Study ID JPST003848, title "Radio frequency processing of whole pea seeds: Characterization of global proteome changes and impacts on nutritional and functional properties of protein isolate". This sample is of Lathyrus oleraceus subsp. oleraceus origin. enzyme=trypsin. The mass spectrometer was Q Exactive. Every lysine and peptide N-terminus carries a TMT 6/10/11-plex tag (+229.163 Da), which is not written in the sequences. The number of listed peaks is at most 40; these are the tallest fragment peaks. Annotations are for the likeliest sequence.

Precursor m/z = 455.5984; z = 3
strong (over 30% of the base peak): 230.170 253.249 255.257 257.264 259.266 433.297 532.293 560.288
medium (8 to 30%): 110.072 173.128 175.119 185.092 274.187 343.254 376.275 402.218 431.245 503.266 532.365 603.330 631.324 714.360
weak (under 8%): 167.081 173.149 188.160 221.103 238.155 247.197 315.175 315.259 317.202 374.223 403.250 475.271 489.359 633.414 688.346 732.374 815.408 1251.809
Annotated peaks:
376.275 → y1
433.297 → y2
532.365 → y3
633.414 → y4
403.250 → y6++
317.202 → b1
374.223 → b2
431.245 → b3
560.288 → b4
631.324 → b5
732.374 → b6
714.360 → b6-H2O
815.408 → b7-H2O
532.293 → a4
603.330 → a5
230.170 → whole tag
Ranking: {"SGGEATTVGK": 0.99}
Modifications: only the fixed ones | Elemental formula: C52[13C]8H103N13[15N]2O20 | Error: +1.5 ppm | Bond coverage: 9 of 9 | Source protein: Co-chaperone protein p23 (KIW84_030986, A0A9D4XR91) | Position in protein: 237-246 | Observed mass: 1363.773 Da